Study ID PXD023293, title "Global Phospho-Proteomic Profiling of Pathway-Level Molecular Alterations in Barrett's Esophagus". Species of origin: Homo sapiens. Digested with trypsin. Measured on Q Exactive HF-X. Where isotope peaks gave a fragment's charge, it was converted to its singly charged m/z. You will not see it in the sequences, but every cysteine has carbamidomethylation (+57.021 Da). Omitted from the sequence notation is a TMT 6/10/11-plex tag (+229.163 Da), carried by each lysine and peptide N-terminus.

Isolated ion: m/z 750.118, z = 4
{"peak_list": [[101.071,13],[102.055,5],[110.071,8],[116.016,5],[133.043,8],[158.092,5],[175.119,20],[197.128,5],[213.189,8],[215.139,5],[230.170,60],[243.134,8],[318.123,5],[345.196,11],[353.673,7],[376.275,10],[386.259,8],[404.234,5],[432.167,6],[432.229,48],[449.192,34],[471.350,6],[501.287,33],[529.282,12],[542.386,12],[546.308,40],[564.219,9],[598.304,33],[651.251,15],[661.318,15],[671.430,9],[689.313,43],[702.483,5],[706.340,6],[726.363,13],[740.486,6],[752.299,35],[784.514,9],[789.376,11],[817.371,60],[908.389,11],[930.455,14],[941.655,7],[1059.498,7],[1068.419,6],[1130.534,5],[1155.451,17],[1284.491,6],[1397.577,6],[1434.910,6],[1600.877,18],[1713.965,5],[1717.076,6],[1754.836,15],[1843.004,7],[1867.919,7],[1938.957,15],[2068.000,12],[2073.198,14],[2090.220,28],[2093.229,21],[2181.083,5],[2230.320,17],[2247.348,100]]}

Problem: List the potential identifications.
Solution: DSPCQLEALKLESCGVTSDNCR 0.99

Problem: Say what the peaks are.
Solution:
ion	m/z
imm Q	101.071
imm E	102.055
imm C(cam)	133.043
y1-NH3	158.092
y1	175.119
internal LE-CO	215.139
intact tag	230.170
internal LE	243.134
y2-NH3	318.123
b1	345.196
a2	404.234
y3-NH3	432.167
b2	432.229
y3	449.192
internal LK	471.350
a3	501.287
b3	529.282
internal ALK	542.386
y4	564.219
y5	651.251
a4	661.318
internal EALK	671.430
b4	689.313
y6	752.299
a5	789.376
b5	817.371
y8	908.389
b6	930.455
b7	1059.498
y9	1068.419
b8	1130.534
y10	1155.451
y11	1284.491
y12	1397.577
b10	1600.877
b11	1713.965
y13	1754.836
b12	1843.004
y14	1867.919
y15	1938.957
y16	2068.000
y17	2181.083

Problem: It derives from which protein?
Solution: Ribonuclease inhibitor (RNH1, P13489), residues 196 to 217.

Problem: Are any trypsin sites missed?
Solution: Cleavage did not occur after K10; the total is 1.

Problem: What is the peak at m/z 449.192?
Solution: The peak at m/z 449.192 is y3: the last 3 residues (NCR), charge 1+.